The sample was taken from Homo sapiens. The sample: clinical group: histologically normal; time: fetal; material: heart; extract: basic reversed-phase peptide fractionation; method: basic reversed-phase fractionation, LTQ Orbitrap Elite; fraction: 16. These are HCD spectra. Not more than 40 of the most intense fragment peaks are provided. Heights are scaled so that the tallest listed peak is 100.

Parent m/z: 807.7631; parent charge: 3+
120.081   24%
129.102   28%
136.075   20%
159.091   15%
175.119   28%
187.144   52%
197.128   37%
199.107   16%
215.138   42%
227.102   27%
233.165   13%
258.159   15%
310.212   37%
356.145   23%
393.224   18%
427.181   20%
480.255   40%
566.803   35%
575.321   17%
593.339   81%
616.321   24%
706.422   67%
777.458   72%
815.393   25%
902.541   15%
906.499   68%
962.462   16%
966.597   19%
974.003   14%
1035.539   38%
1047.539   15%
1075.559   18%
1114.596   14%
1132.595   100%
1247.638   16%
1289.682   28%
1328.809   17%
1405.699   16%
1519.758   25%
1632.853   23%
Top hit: LTLFGEKLNGTDPEEAILSAFR
Posterior probability: 99%
Modified residues: none
Chemical formula: C109H173N27O35
Calculated mass: 2420.2587 Da
Precursor mass error: +3.6 ppm
Intensity explained: 83%
Source protein: Myosin regulatory light chain 2, atrial isoform (MYL7, Q01449)
Residues: 91-112
Species: Homo sapiens
Measured neutral mass: 2420.267 Da
Residues the ladder does not order: L1-T2, G5-K7, G10-T11, A20-F21
Ions assigned:
120.081   24% <imm F>
129.102   28% <unknown>
136.075   20% <unknown>
159.091   15% <unknown>
175.119   28% <y(1)>
187.144   52% <a(2)>
197.128   37% <b(2)-18>
199.107   16% <internal PE-28>
215.138   42% <b(2)>
227.102   27% <internal PE>
233.165   13% <unknown>
258.159   15% <unknown>
310.212   37% <b(3)-18>
356.145   23% <internal PEE>
393.224   18% <y(3)>
427.181   20% <internal PEEA>
480.255   40% <y(4)>
566.803   35% <y(10)^2>
575.321   17% <y(5)-18>
593.339   81% <y(5)>
616.321   24% <unknown>
706.422   67% <y(6)>
777.458   72% <y(7)>
815.393   25% <unknown>
902.541   15% <b(8)>
906.499   68% <y(8)>
962.462   16% <unknown>
966.597   19% <unknown>
974.003   14% <y(18)^2>
1035.539   38% <y(9)>
1047.539   15% <y(19)^2>
1075.559   18% <unknown>
1114.596   14% <y(10)-18>
1132.595   100% <y(10)>
1247.638   16% <y(11)>
1289.682   28% <b(12)>
1328.809   17% <unknown>
1405.699   16% <y(13)>
1519.758   25% <y(14)>
1632.853   23% <y(15)>